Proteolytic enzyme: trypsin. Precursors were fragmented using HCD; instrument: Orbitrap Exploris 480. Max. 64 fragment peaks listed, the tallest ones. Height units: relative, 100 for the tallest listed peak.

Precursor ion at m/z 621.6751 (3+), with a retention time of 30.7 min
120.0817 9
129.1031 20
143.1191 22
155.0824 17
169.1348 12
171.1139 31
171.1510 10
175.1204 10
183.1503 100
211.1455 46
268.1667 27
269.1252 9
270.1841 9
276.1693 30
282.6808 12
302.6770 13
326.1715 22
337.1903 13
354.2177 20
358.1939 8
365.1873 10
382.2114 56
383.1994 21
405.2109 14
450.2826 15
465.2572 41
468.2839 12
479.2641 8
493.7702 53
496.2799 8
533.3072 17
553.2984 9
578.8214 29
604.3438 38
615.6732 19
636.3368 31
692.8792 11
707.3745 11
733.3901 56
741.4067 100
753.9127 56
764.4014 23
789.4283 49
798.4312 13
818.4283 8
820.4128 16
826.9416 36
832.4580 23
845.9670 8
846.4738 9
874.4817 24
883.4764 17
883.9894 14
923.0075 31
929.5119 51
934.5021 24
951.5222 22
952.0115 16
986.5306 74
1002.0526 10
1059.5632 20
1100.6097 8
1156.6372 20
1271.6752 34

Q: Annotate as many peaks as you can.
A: 175.1204 -> y1 +R | 276.1693 -> y2 +T | 405.2109 -> y3 +E | 533.3072 -> y4 +K | 604.3438 -> y5 +A | 302.6770 -> y5 2+ | 733.3901 -> y6 +E | 832.4580 -> y7 +V | 929.5119 -> y8 +P | 465.2572 -> y8 2+ | 986.5306 -> y9 +G | 493.7702 -> y9 2+ | 1156.6372 -> y11 +GL | 578.8214 -> y11 2+ | 1271.6752 -> y12 +D | 636.3368 -> y12 2+ | 692.8792 -> y13 2+ +I | 741.4067 -> y14 2+ +P | 798.4312 -> y15 2+ +N | 826.9416 -> y16 2+ +G | 883.4764 -> y17 2+ +L | 211.1455 -> b2 +PL | 268.1667 -> b3 +G | 382.2114 -> b4 +N | 479.2641 -> b5 +P | 707.3745 -> b7 +ID | 764.4014 -> b8 +G | 934.5021 -> b10 +LG | 358.1939 -> y6-H2O 2+ | 789.4283 -> y15-H2O 2+ | 818.4283 -> y16-NH3 2+ | 874.4817 -> y17-H2O 2+ | 365.1873 -> b4-NH3 | 183.1503 -> a2 | 354.2177 -> a4 | 615.6732 -> p-H2O 3+ | 143.1191 -> LG-CO internal | 155.0824 -> GP internal | 171.1139 -> LG internal | 269.1252 -> GNP internal | 326.1715 -> PID internal | 496.2799 -> PIDGL internal | 553.2984 -> PIDGLG internal

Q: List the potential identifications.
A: PLGNPIDGLGPVEAKETR - confident, 99%

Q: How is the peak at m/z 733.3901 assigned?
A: For m/z 733.3901, the assignment is y6: the last 6 residues (EAKETR), charge 1+.